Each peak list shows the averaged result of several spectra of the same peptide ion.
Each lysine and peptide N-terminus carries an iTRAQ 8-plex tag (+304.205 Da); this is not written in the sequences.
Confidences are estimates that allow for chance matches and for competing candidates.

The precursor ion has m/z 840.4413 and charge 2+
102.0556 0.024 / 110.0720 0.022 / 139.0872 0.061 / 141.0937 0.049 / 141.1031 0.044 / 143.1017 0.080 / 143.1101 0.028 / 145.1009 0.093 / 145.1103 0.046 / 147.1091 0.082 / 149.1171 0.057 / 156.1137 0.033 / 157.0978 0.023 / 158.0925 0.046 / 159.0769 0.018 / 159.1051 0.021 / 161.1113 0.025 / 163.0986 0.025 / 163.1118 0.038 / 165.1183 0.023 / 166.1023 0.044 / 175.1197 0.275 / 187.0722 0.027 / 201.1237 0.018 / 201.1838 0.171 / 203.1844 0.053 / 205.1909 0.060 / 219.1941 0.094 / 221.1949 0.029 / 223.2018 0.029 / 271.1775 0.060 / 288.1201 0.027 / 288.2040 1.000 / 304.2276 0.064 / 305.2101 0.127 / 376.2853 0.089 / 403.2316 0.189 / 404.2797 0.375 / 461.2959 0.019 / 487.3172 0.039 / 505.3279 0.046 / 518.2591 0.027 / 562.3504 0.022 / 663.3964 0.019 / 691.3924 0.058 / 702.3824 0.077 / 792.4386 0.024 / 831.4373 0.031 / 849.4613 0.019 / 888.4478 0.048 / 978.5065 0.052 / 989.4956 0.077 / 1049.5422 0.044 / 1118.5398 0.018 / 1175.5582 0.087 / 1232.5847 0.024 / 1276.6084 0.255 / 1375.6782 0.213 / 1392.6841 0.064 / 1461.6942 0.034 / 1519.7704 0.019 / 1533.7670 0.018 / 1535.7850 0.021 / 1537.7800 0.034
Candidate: VTGETGEAIDDLR
Reliability: 99%
Not ruled out: none
Formula: C63[13C]7H118N19[15N]O27
Monoisotopic mass: 1678.8680 Da
Explained intensity: 66%
Backbone bonds with an ion: 12 of 12
Protein match: UPF0149 protein YgfB (ygfB, P0A8C4)
Residues: 126-138
Protein's organism: Escherichia coli
Order not fixed by the main ion series: none
Labelled peaks: 102.0556 = imm. E, 158.0925 = y(1)-NH3, 159.0769 = int TG, 175.1197 = y(1), 187.0722 = int GE, 271.1775 = y(2)-NH3, 288.1201 = int TGE, 288.2040 = y(2), 305.2101 = whole tag, 376.2853 = a(1), 403.2316 = y(3), 404.2797 = b(1), 487.3172 = b(2)-H2O, 505.3279 = b(2), 518.2591 = y(4), 562.3504 = b(3), 663.3964 = a(4), 691.3924 = b(4), 702.3824 = y(6), 792.4386 = b(5), 831.4373 = y(7), 849.4613 = b(6), 888.4478 = y(8), 978.5065 = b(7), 989.4956 = y(9), 1049.5422 = b(8), 1118.5398 = y(10), 1175.5582 = y(11), 1276.6084 = y(12), 1392.6841 = b(11)

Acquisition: Sample from Escherichia coli. Fragmentation by HCD.